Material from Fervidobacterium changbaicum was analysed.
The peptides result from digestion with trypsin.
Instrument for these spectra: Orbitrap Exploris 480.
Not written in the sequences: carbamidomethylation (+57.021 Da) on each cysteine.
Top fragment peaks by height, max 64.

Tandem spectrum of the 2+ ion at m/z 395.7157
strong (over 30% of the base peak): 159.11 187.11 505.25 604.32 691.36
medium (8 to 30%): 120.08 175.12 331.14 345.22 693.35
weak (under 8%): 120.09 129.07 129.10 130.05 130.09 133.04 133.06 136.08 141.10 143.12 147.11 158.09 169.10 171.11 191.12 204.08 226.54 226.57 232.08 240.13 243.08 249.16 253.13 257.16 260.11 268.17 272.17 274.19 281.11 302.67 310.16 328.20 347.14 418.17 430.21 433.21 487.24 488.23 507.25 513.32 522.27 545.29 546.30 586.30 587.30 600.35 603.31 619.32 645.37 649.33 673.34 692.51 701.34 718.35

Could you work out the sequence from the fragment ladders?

Precursor m/z = 395.7157, charge = 2+, neutral mass = 789.417 Da.

The y ions, taken from the C-terminus, build up from water plus a proton (19.018):
y1 175.12: +156.10 = R
y2 274.19: +99.07 = V
y3 345.22: +71.03 = A
y4 505.25: +160.03 = C(+57.02)
y5 604.32: +99.07 = V
y6 691.36: +87.04 = S
Subtracting the last y ion from MH+: 99.06 = V

We match the spectrum to VSVCAVR, calculated mass 789.417 Da.

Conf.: 0.99
Assignments: 691.36: y6; 505.25: y4; 604.32: y5; 159.11: a2; 187.11: b2; 175.12: y1; 345.22: y3; 331.14: int(VCA); 169.10: b2-H2O; 673.34: y6-H2O; 133.04: imm(C(cam)); 253.13: y4++; 488.23: y4-NH3; 302.67: y5++; 143.12: int(AV-CO); 274.19: y2; 260.11: int(VC); 158.09: y1-NH3; 232.08: int(CA); 587.30: y5-NH3; 268.17: b3-H2O; 328.20: y3-NH3; 257.16: y2-NH3; 418.17: int(SVCA); 171.11: int(AV); 347.14: int(SVC); 204.08: int(CA-CO); 487.24: y4-H2O; 430.21: int(VCAV)